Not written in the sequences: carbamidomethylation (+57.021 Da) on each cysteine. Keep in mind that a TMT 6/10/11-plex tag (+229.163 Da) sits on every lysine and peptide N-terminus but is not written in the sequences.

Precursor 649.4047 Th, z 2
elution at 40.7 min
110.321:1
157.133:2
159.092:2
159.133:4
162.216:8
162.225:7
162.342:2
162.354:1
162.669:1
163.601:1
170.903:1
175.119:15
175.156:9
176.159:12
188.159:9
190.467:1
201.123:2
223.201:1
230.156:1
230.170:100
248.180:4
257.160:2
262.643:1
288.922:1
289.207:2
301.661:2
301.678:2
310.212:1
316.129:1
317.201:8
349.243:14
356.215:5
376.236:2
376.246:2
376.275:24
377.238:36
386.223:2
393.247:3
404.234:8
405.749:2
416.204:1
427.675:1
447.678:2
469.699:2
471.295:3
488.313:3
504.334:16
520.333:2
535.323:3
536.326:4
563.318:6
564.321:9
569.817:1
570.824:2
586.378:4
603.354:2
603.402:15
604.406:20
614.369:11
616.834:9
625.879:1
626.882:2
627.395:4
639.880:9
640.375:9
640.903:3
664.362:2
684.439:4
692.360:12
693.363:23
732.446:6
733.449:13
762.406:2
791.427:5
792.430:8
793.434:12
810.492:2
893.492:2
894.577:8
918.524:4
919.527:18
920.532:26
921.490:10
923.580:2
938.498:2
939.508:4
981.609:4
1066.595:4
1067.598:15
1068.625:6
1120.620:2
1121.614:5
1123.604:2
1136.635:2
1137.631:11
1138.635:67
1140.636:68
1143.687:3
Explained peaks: y1 +R at 175.119, y6 at 684.439, y8 +PI at 894.577, y9 +S at 981.609, b1 +S at 317.201, b2 +S at 404.234, b4 +PI at 614.369, b6 +PV at 810.492, b7 +L at 923.580, y2-NH3 at 257.160, y4-NH3 at 471.295, b2-H2O at 386.223, a1 at 289.207, a2 at 376.236, a4 at 586.378, intact tag at 230.170
Candidates, best first:
#1 SSPIPVLTVR, medium

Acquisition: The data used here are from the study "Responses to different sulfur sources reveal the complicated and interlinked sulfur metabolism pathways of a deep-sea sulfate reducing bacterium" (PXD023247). Organism of origin: Oceanidesulfovibrio marinus. Conditions of this sample: run type: fraction series; strain: CS1; material: cells. Protein digestion was performed with trypsin. Instrument used: Q Exactive Plus. Fragmentation used: HCD.